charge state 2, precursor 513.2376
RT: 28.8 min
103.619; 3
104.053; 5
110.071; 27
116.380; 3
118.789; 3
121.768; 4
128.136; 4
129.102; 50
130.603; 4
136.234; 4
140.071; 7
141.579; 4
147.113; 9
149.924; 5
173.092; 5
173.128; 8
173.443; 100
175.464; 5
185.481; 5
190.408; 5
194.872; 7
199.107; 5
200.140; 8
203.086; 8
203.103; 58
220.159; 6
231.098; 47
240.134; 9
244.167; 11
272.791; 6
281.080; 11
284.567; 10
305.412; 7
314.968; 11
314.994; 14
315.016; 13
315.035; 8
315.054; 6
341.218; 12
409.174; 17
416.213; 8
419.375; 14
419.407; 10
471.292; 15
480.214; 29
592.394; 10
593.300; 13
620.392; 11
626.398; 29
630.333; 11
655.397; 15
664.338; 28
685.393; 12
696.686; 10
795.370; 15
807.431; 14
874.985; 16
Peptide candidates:
  TEMALAKDM(ox) | 99%
Modified residues: oxidation on M9
Elemental formula: C41H72N10O16S2
Calculated mass: 1024.4569 Da
Error: +3.6 ppm
Share of listed intensity explained: 29%
Bonds covered: 6 of 8
Protein match: Microtubule-associated protein 4 (MAP4, P27816)
Position in protein: 256-264
Species: Homo sapiens
Neutral mass: 1024.461 Da
Order not shown by the fragments: T1-E2, D8-M9
Interpreted peaks: 281.080 = y2, 409.174 = y3, 480.214 = y4, 593.300 = y5, 664.338 = y6, 795.370 = y7, 231.098 = b2, 416.213 = y4-CH4SO, 203.103 = a2, 104.053 = immonium M

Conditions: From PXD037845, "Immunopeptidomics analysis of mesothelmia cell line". Sample species: Homo sapiens. The spectra come from peptides that were not subjected to protease digestion. The mass spectrometer used for acquisition was Orbitrap Fusion.